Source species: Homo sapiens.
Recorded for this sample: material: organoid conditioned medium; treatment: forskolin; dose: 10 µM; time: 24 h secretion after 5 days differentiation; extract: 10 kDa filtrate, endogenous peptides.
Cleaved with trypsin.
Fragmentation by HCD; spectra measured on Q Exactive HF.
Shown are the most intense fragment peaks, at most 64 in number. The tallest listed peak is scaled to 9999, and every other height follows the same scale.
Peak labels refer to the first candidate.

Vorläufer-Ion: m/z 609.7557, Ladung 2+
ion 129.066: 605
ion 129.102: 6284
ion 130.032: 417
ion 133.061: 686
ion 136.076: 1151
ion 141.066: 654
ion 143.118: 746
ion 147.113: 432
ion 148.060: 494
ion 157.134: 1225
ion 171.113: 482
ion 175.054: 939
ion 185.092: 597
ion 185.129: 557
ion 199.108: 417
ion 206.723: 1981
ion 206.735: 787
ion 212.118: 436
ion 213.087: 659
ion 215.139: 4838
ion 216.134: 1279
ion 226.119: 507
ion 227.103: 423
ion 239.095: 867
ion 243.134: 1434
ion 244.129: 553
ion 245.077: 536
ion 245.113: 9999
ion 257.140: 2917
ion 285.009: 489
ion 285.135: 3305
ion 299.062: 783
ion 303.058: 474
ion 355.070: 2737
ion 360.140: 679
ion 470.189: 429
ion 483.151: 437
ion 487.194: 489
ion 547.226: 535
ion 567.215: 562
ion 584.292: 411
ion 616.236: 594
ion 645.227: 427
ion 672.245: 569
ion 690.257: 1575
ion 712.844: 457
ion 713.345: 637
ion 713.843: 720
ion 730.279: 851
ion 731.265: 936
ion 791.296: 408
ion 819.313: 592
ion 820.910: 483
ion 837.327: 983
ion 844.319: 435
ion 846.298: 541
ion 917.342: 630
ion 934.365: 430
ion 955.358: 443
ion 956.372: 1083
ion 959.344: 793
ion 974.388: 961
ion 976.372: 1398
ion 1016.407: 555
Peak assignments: 148.060 (y_1) | 245.113 (y_2) | 360.140 (y_3) | 934.365 (y_8) | 285.135 (b_2) | 487.194 (b_4) | 616.236 (b_5) | 731.265 (b_6) | 974.388 (b_8) | 227.103 (y_2-H2O) | 917.342 (y_8-NH3) | 956.372 (b_8-H2O) | 257.140 (a_2)
Sequences that fit:
1. HFSDEDKDPE (prob. 90%)
Elemental formula: C51H71N13O22
Calculated mass: 1217.4837 Da
Backbone bonds with an ion: 7 of 9
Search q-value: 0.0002
From protein: Neuroendocrine protein 7B2 (SCG5, P05408)
Position in protein: 203-212
Species: Homo sapiens
Observed mass: 1217.497 Da
Cleavage: one end was not made by the enzyme